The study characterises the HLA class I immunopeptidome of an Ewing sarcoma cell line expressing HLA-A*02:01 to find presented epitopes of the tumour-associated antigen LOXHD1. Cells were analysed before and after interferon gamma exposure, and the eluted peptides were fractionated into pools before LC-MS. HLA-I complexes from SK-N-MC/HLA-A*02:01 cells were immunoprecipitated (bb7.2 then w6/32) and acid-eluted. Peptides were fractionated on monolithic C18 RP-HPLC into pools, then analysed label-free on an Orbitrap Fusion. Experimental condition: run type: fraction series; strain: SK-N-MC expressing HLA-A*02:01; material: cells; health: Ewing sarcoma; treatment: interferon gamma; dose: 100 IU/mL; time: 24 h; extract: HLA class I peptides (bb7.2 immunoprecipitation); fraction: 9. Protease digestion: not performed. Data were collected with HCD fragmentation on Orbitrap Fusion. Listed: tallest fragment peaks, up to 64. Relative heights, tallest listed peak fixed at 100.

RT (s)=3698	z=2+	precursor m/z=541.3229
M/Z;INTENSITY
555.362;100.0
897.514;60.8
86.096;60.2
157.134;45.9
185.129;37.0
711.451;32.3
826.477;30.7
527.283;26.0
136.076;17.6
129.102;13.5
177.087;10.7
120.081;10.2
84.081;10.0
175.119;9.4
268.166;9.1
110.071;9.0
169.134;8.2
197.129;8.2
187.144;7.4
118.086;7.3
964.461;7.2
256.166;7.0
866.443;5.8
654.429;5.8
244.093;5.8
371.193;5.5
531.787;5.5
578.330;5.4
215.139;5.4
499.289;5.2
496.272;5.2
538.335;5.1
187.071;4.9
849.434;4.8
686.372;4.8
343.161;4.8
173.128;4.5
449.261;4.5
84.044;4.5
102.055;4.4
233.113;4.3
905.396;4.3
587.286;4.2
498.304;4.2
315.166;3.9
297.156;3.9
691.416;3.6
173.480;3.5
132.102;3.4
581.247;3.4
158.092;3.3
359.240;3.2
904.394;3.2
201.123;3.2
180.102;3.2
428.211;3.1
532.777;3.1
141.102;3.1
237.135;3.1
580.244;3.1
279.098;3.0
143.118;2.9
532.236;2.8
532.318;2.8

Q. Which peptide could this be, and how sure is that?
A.
1) ALADGVPVALR: 99%

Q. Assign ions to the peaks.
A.
* 86.096 = imm. L/I
* 157.134 = a2
* 158.092 = y1-17
* 169.134 = int(VP-28)
* 175.119 = y1
* 185.129 = b2
* 187.071 = int(AD)
* 197.129 = int(VP)
* 244.093 = int(ADG)
* 256.166 = b3
* 268.166 = int(PVA)
* 343.161 = int(ADGV)
* 359.240 = y3
* 371.193 = b4
* 428.211 = b5
* 449.261 = y9^2
* 499.289 = a6
* 527.283 = b6
* 532.318 = precursor-18^2
* 538.335 = y5-17
* 555.362 = y5
* 654.429 = y6
* 711.451 = y7
* 826.477 = y8
* 897.514 = y9

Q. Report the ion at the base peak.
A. Identity of m/z 555.362: y5 - the last 5 residues (PVALR), charge 1+.